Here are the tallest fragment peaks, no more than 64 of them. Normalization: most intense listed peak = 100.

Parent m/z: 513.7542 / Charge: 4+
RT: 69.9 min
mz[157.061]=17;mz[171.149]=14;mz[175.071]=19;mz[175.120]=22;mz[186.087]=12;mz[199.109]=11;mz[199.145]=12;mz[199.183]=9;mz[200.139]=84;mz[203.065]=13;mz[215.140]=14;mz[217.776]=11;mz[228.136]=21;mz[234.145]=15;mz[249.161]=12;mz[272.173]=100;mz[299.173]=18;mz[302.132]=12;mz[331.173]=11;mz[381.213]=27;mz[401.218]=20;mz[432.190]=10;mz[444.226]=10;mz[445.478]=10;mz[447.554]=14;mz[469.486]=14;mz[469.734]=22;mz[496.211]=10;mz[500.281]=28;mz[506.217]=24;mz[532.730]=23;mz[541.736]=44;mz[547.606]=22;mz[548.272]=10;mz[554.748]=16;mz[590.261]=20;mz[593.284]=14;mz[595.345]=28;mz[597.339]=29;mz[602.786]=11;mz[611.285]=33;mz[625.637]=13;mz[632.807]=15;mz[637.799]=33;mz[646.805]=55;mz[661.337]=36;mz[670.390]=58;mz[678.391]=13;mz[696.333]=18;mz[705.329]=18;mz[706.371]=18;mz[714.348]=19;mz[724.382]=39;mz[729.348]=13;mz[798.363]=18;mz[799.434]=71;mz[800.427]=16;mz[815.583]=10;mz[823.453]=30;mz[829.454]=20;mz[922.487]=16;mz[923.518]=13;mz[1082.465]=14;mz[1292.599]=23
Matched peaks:
mz,ion
175.120,y1 +R
272.173,y2 +P
401.218,y3 +E
661.337,y5 +M[Oxidation]L
331.173,y5^2
611.285,b10^2
1292.599,b11 +A
646.805,b11^2
696.333,b12^2 +V
597.339,y5-CH4SO
299.173,y5-CH4SO^2
637.799,b11-H2O^2
Peptide candidates: {"IPHWERGEESAVM[Oxidation]LEPR": "fairly confident, 90%"}
Theoretical neutral mass: 2050.9895 Da | Precursor mass error: -0.9 ppm | Bond coverage: 6 of 16 | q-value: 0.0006 | Organism: Mus musculus | Precursor neutral mass: 2050.988 Da

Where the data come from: Material from Mus musculus was analysed. Proteolytic enzyme: trypsin. Instrument: Orbitrap Exploris 480 (fragmentation by HCD).